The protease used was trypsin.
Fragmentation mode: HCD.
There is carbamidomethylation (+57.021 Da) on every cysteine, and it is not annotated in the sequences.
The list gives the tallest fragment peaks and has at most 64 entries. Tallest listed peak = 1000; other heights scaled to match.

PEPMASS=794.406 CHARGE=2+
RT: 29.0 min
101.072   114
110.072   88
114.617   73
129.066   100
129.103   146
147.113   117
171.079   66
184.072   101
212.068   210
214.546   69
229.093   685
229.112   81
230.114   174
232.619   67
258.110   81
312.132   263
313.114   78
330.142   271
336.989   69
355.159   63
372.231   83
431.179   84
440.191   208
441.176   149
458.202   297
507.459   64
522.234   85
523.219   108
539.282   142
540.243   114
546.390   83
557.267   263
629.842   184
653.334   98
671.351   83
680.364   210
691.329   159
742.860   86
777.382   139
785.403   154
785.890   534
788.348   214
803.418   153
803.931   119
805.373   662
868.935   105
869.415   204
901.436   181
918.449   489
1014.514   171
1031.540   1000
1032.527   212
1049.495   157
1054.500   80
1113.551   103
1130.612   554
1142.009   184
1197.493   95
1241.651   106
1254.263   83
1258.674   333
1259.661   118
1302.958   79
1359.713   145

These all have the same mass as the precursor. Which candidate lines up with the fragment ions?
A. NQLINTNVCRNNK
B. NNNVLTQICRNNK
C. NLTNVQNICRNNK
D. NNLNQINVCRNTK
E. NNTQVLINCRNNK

The answer is NNTQVLINCRNNK, option E. Count the b and y ions that match: 2 for A, 5 for B, 3 for C, 4 for D and 14 for E.

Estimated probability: 99%
Peak annotations: Imm-Q (101.072) | y1-18 (129.103) | y1 (147.113) | b2-17 (212.068) | b2 (229.093) | int. TQ (230.114) | b3-18 (312.132) | b3-17 (313.114) | b3 (330.142) | int. NCR (431.179) | b4-18 (440.191) | b4-17 (441.176) | b4 (458.202) | b5-17 (540.243) | b5 (557.267) | y10^2+ (629.842) | b6-17 (653.334) | y11-18^2+ (671.351) | y11^2+ (680.364) | y5 (691.329) | precursor-18^2+ (785.403) | precursor-17^2+ (785.890) | y6-17 (788.348) | y6 (805.373) | y7-17 (901.436) | y7 (918.449) | y8-17 (1014.514) | y8 (1031.540) | y9 (1130.612) | y10-17 (1241.651) | y10 (1258.674) | y11 (1359.713)